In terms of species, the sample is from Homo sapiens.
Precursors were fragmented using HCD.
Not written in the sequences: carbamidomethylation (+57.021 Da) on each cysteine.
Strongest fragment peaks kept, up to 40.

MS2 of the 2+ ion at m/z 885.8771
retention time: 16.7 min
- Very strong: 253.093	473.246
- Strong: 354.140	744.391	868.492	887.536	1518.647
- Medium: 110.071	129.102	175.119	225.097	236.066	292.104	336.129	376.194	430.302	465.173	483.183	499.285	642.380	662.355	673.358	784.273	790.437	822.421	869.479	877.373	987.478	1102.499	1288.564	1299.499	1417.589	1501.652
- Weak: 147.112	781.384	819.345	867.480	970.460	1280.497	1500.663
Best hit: DHTEGEDQDASIPSGGR
How sure: confident, 99%
Formula: C69H107N23O32
Intensity explained: 69%
From protein: E3 ubiquitin-protein ligase RNF213 (RNF213, Q63HN8)
Species: Homo sapiens
Neutral mass: 1769.740 Da
Order not fixed by the main ion series: D1-H2, G5-E6, Q8-D9, S11-I12, S14-G16
Peak identities: 110.07: immonium H | 175.12: y1 | 225.10: a2 | 253.09: b2 | 336.13: b3-H2O | 354.14: b3 | 376.19: y4 | 465.17: b4-H2O | 473.25: y5 | 483.18: b4 | 673.36: y7 | 744.39: y8 | 784.27: b7 | 819.35: y16-H2O++ | 877.37: prec-NH3++ | 970.46: y10-NH3 | 987.48: y10 | 1102.50: y11 | 1280.50: b12-H2O | 1288.56: y13 | 1500.66: y15-H2O | 1501.65: y15-NH3 | 1518.65: y15